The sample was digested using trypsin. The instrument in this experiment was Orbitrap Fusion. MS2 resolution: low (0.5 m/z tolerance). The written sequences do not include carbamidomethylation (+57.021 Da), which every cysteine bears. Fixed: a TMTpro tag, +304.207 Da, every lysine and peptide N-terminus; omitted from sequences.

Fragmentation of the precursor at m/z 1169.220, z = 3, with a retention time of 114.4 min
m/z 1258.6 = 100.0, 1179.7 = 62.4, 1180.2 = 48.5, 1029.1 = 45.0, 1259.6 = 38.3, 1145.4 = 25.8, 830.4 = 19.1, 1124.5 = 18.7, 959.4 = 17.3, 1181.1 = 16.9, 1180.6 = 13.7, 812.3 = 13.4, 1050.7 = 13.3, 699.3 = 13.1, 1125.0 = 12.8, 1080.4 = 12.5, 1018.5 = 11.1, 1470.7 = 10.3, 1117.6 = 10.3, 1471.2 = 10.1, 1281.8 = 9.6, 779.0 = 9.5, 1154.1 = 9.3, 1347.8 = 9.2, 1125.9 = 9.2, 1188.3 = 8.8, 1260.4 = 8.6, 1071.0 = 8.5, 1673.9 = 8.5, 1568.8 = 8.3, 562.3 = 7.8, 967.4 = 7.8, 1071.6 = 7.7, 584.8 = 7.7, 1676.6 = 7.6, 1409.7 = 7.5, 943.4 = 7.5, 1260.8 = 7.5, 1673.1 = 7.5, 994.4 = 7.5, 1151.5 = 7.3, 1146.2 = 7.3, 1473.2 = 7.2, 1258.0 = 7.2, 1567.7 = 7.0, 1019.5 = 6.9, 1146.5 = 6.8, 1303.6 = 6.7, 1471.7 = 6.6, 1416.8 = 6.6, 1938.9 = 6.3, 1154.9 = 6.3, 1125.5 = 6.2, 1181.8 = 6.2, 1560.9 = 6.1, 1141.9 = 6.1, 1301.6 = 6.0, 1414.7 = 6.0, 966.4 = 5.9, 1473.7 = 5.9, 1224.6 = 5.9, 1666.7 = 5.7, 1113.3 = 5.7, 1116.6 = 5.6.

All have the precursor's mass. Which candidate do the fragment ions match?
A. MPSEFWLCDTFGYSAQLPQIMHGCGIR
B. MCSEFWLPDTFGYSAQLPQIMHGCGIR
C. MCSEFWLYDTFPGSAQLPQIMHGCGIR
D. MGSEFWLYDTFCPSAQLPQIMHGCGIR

B
Looking at matched b and y ions, we get 14 for A, 21 for B, 19 for C and 12 for D.

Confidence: 99%
What each peak is:
562.3: y5
584.8: y10^2+
699.3: y6
812.3: b4
830.4: y7
943.4: y8
959.4: b5
1018.5: y18^2+
1071.6: y9
1117.6: a6
1124.5: y20^2+
1145.4: b6
1151.5: y10-17
1258.6: b7
1259.6: b7 iso1
1281.8: y11
1347.8: y23^2+
1409.7: y12
1470.7: b9
1473.2: b22^2+
1567.7: y14
1568.8: y14 iso1
1938.9: b13